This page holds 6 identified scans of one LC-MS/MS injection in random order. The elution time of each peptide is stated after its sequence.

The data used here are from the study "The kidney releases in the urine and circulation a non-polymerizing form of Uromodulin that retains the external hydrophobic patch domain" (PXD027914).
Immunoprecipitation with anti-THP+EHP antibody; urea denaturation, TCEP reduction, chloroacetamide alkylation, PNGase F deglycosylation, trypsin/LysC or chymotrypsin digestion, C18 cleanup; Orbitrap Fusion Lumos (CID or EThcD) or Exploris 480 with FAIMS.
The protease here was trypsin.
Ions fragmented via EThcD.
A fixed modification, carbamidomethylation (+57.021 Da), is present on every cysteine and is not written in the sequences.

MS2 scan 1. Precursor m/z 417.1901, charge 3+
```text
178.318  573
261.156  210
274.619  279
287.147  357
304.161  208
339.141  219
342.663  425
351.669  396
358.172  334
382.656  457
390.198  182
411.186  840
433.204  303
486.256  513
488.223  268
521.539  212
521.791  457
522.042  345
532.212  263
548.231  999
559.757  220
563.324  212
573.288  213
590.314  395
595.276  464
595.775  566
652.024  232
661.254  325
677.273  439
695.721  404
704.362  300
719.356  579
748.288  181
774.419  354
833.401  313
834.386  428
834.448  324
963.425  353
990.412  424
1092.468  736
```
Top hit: DKEISEDEER, high, 99%
Annotation: 548.231 is y_4+ | 411.186 is precursor-H2O+++ | 1092.468 is c_9+ | 719.356 is c_6+ | 486.256 is b_4+ | 382.656 is y_6++ | 677.273 is y_5+ | 834.386 is c_7+ | 342.663 is b_6-H2O++ | 990.412 is z_8+ | 351.669 is b_6++ | 590.314 is c_5+ | 287.147 is b_5++ | 963.425 is c_8+ | 661.254 is z_5+ | 433.204 is y_3+ | 274.619 is y_4++ | 532.212 is z_4+ | 559.757 is z_9++ | 339.141 is y_5++ | 573.288 is b_5+ | 261.156 is c_2+ | 304.161 is y_2+ | 390.198 is c_3+ | 748.288 is z_6+
RT (min): 8.4

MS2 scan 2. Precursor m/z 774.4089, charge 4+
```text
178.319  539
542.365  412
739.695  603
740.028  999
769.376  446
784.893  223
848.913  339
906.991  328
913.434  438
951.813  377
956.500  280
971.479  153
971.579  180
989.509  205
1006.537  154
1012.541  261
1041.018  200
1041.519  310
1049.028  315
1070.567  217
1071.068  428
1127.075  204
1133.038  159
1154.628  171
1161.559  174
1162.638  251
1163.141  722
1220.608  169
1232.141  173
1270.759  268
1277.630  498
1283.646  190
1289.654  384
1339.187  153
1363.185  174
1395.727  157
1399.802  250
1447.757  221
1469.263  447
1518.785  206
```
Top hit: LLQGLNVPYRVEEFHAAGQEPPDVLFR, high, 99%
Annotation: 1277.630 is z_22++ | 1469.263 is c_26++ | 913.434 is z_16++ | 1071.068 is c_19++ iso1 | 542.365 is c_5+ | 1289.654 is c_23++ | 848.913 is z_15++ | 906.991 is c_15++ | 1049.028 is y_18++ | 1041.519 is z_18++ iso1 | 956.500 is z_8+ | 1270.759 is c_11+ | 1399.802 is c_12+ | 1070.567 is c_19++ | 989.509 is b_18-NH3++ | 1041.018 is z_18++ | 1283.646 is z_12+ | 1232.141 is c_22++ | 1220.608 is z_21++ | 1395.727 is c_25++ | 1006.537 is c_18++ | 1339.187 is c_24++
RT (min): 126.6

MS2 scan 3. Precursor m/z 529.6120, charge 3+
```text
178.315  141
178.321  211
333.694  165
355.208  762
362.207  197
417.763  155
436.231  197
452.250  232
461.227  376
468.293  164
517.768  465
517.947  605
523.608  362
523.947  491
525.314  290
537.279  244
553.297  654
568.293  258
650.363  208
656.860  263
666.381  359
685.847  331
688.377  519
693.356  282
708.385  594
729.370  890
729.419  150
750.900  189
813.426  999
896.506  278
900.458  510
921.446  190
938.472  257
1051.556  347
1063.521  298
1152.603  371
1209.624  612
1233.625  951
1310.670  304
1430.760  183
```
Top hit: ISHLGYSYITGTFK, high, 99%
Annotation: 813.426 is z_7+ | 1233.625 is z_11+ | 729.370 is c_13++ | 355.208 is c_3+ | 553.297 is y_5+ | 1209.624 is c_11+ | 688.377 is c_6+ | 900.458 is z_8+ | 523.947 is precursor-H2O+++ iso1 | 517.768 is b_9++ | 461.227 is b_8++ | 1152.603 is c_10+ | 523.608 is precursor-H2O+++ | 666.381 is y_6+ | 1051.556 is c_9+ | 685.847 is z_12++ | 1310.670 is c_12+ | 1063.521 is z_9+ | 525.314 is c_5+ | 568.293 is b_10++ | 938.472 is c_8+ | 537.279 is z_5+ | 452.250 is y_4+ | 650.363 is z_6+ | 436.231 is z_4+ | 921.446 is b_8+ | 333.694 is y_6++ | 468.293 is c_4+
RT (min): 73.1

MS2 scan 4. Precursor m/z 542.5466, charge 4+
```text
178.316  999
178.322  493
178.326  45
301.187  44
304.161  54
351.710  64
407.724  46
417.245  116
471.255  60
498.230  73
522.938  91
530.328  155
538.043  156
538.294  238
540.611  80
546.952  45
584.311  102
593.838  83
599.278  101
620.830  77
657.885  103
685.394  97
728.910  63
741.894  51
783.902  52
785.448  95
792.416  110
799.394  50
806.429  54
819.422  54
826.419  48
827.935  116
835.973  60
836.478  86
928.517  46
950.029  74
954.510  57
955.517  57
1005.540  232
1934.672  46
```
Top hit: HDVETLSAKLEELTALLER, high, 99%
Annotation: 538.294 is precursor-NH3++++ | 1005.540 is c_18++ | 538.043 is precursor-H2O++++ | 530.328 is y_4+ | 417.245 is y_3+ | 827.935 is c_15++ | 792.416 is c_14++ | 657.885 is y_11++ | 584.311 is b_16+++ | 599.278 is c_5+ | 685.394 is z_12++ | 785.448 is z_14++ | 522.938 is b_14+++ | 836.478 is z_15++ iso1 | 593.838 is y_10++ | 620.830 is c_11++ | 950.029 is z_17++ | 498.230 is c_4+ | 351.710 is y_6++ | 728.910 is z_13++ | 835.973 is z_15++ | 819.422 is b_15++ | 304.161 is y_2+ | 783.902 is b_14++ | 741.894 is c_13++ | 799.394 is c_7+ | 928.517 is z_8+ | 301.187 is y_5++
RT (min): 148.2

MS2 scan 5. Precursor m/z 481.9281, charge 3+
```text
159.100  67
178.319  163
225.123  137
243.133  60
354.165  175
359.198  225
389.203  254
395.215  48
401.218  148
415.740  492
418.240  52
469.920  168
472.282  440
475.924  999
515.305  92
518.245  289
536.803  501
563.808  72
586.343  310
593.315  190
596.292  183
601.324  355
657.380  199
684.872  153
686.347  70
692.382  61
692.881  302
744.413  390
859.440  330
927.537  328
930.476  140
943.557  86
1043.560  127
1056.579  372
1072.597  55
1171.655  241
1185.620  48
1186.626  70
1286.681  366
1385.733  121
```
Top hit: ELEELLDALKDR, high, 99%
Annotation: 475.924 is precursor-H2O+++ | 536.803 is y_9++ | 415.740 is y_7++ | 472.282 is y_8++ | 744.413 is c_6+ | 1056.579 is z_9+ | 1286.681 is c_11+ | 601.324 is y_10++ | 859.440 is c_7+ | 927.537 is z_8+ | 586.343 is z_5+ | 518.245 is c_4+ | 389.203 is c_3+ | 1171.655 is c_10+ | 359.198 is y_6++ | 593.315 is z_10++ | 596.292 is b_5-H2O+ | 354.165 is b_3-H2O+ | 401.218 is y_10+++ | 930.476 is c_8+ | 225.123 is b_2-H2O+ | 1043.560 is c_9+ | 515.305 is z_4+ | 943.557 is y_8+ | 1186.626 is z_10+H+ | 159.100 is z_1+ | 243.133 is b_2+ | 1072.597 is y_9+ | 418.240 is y_3+ | 1185.620 is z_10+
RT (min): 110.2

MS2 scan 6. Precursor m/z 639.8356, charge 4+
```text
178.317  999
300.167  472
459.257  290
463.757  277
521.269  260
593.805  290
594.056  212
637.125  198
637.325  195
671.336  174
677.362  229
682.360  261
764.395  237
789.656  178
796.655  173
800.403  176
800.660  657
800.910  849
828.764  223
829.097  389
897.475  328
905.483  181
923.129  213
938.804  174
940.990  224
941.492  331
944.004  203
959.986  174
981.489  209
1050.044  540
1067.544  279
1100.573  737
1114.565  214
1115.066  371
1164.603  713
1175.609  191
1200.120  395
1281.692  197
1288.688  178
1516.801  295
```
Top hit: AIQEAFSKPGELDIDRVNAQQAR, high, 99%
Annotation: 1100.573 is c_20++ | 1164.603 is c_21++ | 1050.044 is z_19++ | 1200.120 is c_22++ | 829.097 is y_22+++ | 1115.066 is z_20++ iso1 | 941.492 is z_17++ iso1 | 897.475 is z_16++ | 1516.801 is c_14+ | 459.257 is c_4+ | 593.805 is y_21++++ | 463.757 is z_8++ | 521.269 is z_9++ | 764.395 is c_7+ | 677.362 is c_6+ | 940.990 is z_17++ | 1114.565 is z_20++ | 594.056 is y_21++++ iso1 | 944.004 is c_17++ | 1175.609 is c_11+ | 905.483 is y_16++ | 1288.688 is c_12+ | 671.336 is z_6+
RT (min): 70.6